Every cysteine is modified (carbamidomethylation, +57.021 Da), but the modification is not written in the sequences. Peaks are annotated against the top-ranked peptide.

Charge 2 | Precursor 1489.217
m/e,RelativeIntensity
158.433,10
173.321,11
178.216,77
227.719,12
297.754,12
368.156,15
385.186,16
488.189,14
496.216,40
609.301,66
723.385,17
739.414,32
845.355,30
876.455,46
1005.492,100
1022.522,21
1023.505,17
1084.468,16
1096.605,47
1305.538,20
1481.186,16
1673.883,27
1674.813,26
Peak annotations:
m/z 488.19: y4
m/z 845.36: y7
m/z 385.19: b3
m/z 739.41: b6
m/z 1084.47: y9-NH3
m/z 368.16: b3-NH3
m/z 496.22: b4-NH3
m/z 609.30: b5-NH3
Candidate sequences:
1. QQQQLLIQQQQQQQQQQTQQNHMS - 60%

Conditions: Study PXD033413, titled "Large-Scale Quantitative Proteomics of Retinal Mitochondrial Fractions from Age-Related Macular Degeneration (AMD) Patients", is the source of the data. The sample analysed here came from Homo sapiens. Protein digestion was performed with trypsin. Instrument used: Orbitrap Fusion Lumos.